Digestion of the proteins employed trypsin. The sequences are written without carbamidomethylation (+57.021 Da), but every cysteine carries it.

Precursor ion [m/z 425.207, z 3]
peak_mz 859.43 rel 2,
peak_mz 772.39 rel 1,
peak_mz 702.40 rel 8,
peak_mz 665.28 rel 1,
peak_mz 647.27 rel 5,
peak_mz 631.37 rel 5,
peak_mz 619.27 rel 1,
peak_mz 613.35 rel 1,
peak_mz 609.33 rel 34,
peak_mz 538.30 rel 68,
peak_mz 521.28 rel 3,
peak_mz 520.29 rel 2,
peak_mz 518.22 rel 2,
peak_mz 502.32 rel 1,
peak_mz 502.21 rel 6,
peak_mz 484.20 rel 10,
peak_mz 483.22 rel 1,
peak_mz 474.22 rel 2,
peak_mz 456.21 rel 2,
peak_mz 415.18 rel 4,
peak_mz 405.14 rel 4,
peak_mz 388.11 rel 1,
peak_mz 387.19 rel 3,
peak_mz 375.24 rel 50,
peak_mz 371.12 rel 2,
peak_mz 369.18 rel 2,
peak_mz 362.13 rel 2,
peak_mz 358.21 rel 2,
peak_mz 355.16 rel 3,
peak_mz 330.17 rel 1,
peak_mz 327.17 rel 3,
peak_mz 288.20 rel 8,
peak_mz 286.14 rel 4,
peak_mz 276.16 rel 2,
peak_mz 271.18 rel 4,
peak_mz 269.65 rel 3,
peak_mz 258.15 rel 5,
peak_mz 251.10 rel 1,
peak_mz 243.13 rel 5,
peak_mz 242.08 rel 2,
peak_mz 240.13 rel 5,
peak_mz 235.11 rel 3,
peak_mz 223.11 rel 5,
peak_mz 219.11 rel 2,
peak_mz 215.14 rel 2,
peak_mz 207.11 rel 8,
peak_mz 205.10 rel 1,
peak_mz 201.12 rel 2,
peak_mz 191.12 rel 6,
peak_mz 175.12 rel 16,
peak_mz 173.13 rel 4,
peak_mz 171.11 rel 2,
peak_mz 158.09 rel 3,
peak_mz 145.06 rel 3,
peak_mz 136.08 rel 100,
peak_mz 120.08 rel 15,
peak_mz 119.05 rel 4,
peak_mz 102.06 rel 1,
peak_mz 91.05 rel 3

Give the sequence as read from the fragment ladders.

Precursor record: m/z 425.207 | charge 3+ | neutral mass 1272.599 Da.

y ions: C-terminus first, starting mass water plus a proton (19.018):
y1 175.12: +156.10 = R
y2 288.20: +113.08 = L/I
y3 375.24: +87.04 = S
y4 538.30: +163.06 = Y
y5 609.33: +71.03 = A
y6 772.39: +163.06 = Y
y7 859.43: +87.04 = S
Step from the final y ion to the whole peptide (MH+): 414.18 = a gap, not read here

b ions in order from the N-terminus, measured from a proton (1.007):
b(n) 286.14: +285.13 = a mass that would fit E + R, or V + W
b(n) 415.18: +129.04 = E
b(n) 502.21: +87.03 = S
b(n) 665.28: +163.07 = Y

The steps fix (285.13 Da)ESYAYSLR, where a mass stands for residues that they leave open. Leu and Ile weigh the same, so both are written L.

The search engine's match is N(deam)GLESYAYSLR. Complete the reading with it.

N(deam)GL weighs 285.132, for the gap of 285.13.
Whole peptide: calculated 1272.599 Da, measured 1272.599.

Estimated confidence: almost certain, 98%
Marked peaks: 175.12 is y1 +R | 288.20 is y2 +L | 375.24 is y3 +S | 538.30 is y4 +Y | 269.65 is y4²⁺ | 609.33 is y5 +A | 772.39 is y6 +Y | 859.43 is y7 +S | 286.14 is b3 +N(deam)GL | 415.18 is b4 +E | 502.21 is b5 +S | 665.28 is b6 +Y | 158.09 is y1-NH3 | 271.18 is y2-NH3 | 358.21 is y3-NH3 | 520.29 is y4-H2O | 521.28 is y4-NH3 | 484.20 is b5-H2O | 647.27 is b6-H2O | 145.06 is a2 | 258.15 is a3 | 387.19 is a4 | 474.22 is a5 | 171.11 is int GL | 173.13 is int SL-CO | 201.12 is int SL | 207.11 is int YA-CO | 215.14 is int LE-CO | 223.11 is int SY-CO | 235.11 is int YA | 243.13 is int LE | 251.10 is int SY | 330.17 is int LES | 102.06 is Imm-E | 136.08 is Imm-Y